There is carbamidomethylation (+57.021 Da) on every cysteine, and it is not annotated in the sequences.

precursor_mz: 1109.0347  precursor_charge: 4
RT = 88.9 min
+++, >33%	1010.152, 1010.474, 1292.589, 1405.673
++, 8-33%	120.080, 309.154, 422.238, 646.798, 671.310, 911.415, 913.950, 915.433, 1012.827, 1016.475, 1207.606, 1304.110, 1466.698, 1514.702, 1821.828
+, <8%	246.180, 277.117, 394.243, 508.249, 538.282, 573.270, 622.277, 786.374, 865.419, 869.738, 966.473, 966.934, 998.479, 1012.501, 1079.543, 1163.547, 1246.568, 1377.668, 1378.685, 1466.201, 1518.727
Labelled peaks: y2 at 246.180; y4 at 538.282; y17 at 1821.828; y17^2 at 911.415; y24^2 at 1304.110; y24^3 at 869.738; y27^2 at 1466.201; y28^2 at 1514.702; y28^3 at 1010.152; b5 at 508.249; b6 at 671.310; b8 at 915.433; b9 at 1016.475; b10 at 1163.547; b11 at 1292.589; b11^2 at 646.798; b12 at 1405.673; b16^2 at 913.950; y18-NH3^2 at 966.934; y23-H2O^2 at 1246.568; b9-H2O at 998.479; b10-H2O^2 at 573.270; internal FE at 277.117; internal PPN at 309.154; internal IPPN at 422.238; F immonium at 120.080; y27^2 iso1 at 1466.698
ID: LGEHAYPFTFEIPPNLPCSVTLQPGPEDTGKACGVDYEVK
Confidence: probable
Mods: only the fixed ones; Formula: C199H298N48O63S2; Matched intensity: 69%; Source protein: Beta-arrestin-1 (ARRB1, P49407); Protein positions: 108-147; Observed mass: 4432.110 Da

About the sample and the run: The sample originates from Homo sapiens. Experimental condition: extract: whole proteome; method: triplex SILAC (light/medium/heavy), basic reversed-phase fractionation, Q Exactive; silac mix: light lenalidomide 1 uM, medium lenalidomide 10 uM, heavy DMSO; fraction: 19. Digest: trypsin. Fragmentation method: HCD.